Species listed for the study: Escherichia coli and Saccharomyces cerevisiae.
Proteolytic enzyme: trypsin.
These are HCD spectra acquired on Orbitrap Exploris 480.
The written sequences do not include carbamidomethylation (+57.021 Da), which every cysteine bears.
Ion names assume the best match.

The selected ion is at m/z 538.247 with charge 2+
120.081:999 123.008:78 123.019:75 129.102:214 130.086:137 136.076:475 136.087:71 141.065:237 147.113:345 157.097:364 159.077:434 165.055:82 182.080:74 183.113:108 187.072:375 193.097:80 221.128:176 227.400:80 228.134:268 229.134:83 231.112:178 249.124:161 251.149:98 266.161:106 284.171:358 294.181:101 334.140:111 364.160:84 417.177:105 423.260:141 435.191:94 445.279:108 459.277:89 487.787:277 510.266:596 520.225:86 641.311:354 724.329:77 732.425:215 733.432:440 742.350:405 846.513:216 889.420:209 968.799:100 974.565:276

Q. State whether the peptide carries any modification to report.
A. Nope.

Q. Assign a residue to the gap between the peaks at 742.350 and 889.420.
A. The gap equals 147.070 and corresponds to phenylalanine (F), which has a residue mass of 147.068.

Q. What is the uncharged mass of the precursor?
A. Multiplying (m/z − 1.00728) by 2 gives a neutral mass of 1074.479 Da.

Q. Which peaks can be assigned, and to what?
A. 147.113: y1, 284.171: y2, 510.266: y4, 641.311: y5, 742.350: y6, 889.420: y7, 187.072: b2, 334.140: b3, 435.191: b4, 129.102: y1-H2O, 130.086: y1-NH3, 266.161: y2-H2O, 417.177: b4-H2O, 159.077: a2, 221.128: int. FT-CO, 231.112: int. FT-H2O, 249.124: int. FT, 364.160: int. PEH, 120.081: immonium F

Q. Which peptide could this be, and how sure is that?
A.
  GEFTMPEHK (confident, 99%)

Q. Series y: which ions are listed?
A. y1, y2, y4, y5, y6 and y7.

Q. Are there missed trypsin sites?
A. Missed cleavages: none.

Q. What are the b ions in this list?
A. b2, b3 and b4.

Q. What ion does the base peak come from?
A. mz=120.081; ion=immonium F; description=the immonium ion of phenylalanine